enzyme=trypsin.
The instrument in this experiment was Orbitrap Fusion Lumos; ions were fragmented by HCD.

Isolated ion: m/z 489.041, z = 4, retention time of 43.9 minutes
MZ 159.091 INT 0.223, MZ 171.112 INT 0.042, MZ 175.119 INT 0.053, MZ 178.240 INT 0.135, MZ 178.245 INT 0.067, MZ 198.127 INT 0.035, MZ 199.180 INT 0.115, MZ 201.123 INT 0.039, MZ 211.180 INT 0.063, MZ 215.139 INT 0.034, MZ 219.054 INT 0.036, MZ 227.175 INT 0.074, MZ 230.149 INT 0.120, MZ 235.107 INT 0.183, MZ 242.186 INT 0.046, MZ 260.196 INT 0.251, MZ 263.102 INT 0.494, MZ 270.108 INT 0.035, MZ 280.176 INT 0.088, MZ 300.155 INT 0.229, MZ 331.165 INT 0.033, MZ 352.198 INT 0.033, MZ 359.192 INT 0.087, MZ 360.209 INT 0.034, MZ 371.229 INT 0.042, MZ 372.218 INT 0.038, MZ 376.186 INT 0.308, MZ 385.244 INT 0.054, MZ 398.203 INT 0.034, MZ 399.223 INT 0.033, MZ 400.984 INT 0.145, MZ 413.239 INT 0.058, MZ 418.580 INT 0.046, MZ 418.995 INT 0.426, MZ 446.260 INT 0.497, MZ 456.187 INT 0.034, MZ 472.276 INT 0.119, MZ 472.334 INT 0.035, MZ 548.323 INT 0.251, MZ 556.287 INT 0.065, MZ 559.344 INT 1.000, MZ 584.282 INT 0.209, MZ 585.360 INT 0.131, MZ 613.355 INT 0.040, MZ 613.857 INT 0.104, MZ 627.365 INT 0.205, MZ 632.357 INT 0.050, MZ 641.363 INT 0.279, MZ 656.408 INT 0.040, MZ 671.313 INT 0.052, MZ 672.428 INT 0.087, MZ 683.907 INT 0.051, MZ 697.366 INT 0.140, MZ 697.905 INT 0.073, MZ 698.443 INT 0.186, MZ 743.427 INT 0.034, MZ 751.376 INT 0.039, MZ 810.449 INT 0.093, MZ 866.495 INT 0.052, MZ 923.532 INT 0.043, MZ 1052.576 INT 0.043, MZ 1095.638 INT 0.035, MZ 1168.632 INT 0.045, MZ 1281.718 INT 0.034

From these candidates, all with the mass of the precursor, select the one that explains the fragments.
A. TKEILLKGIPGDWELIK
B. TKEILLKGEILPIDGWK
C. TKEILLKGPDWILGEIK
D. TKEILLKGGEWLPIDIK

C fits best. In terms of matched b and y ions, the counts are 6 for A, 5 for B, 15 for C and 6 for D.

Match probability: 99%
Peak identities: 159.091: imm. W; 171.112: LG internal; 199.180: IL-CO internal; 227.175: IL internal; 230.149: b2+; 242.186: y2-H2O+; 260.196: y2+; 270.108: GPD internal; 280.176: y5++; 300.155: LGE internal; 359.192: b3+; 371.229: y3-H2O+; 398.203: KGPD internal; 413.239: ILGE internal; 446.260: y4+; 456.187: GPDW internal; 472.276: b4+; 548.323: b10++; 559.344: y5+; 585.360: b5+; 632.357: b11-H2O++; 641.363: b11++; 672.428: y6+; 697.905: b12++; 698.443: b6+; 1052.576: y9-H2O+; 1095.638: b10+; 1281.718: b11+